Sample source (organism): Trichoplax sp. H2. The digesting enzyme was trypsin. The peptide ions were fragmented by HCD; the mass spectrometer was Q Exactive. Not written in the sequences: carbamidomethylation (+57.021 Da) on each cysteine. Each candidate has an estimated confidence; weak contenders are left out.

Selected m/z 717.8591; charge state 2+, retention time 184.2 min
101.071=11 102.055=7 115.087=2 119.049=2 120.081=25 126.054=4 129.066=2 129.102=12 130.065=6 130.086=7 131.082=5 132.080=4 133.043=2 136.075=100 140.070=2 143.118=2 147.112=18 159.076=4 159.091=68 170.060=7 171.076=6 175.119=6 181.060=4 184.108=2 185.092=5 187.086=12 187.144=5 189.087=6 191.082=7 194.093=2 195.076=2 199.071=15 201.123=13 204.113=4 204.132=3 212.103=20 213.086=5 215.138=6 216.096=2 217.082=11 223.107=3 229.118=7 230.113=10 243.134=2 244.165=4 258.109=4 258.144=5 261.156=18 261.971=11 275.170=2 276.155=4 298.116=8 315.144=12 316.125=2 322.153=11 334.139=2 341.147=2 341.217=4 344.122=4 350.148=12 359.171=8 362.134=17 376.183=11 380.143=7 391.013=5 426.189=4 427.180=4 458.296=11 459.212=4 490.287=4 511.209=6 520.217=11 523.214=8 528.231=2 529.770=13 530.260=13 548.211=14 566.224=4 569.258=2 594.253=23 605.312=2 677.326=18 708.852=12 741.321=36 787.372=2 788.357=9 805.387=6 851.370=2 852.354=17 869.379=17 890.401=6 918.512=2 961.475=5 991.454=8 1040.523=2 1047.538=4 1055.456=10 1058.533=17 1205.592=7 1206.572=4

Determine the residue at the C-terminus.
Lysine, symbol K.

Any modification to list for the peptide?
No, there is none to report.

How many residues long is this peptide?
Residues: 12.

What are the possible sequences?
QTFPNELDTLEK - near certain, 99%

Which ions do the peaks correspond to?
- y1 +K, 147.112
- y2 +E, 276.155
- y4 +TL, 490.287
- y5 +D, 605.312
- y8 +NEL, 961.475
- y9 +P, 1058.533
- y9^2, 529.770
- y10 +F, 1205.592
- b2 +QT, 230.113
- y1-H2O, 129.102
- y1-NH3, 130.086
- y2-H2O, 258.144
- y9-H2O, 1040.523
- b2-H2O, 212.103
- b2-NH3, 213.086
- b3-H2O, 359.171
- a1, 101.071
- p-H2O^2, 708.852
- imm(E), 102.055
- imm(F), 120.081
Likely also present: ESYWQFAM[Oxidation]DGGK/2 at m/z 717.80, with y2 204.132, b2 217.082, y3 261.156, y4 376.183, b3 380.143, y5 523.214, b4 566.224, y6 594.253, y7 741.321, y8 869.379, y9 1055.456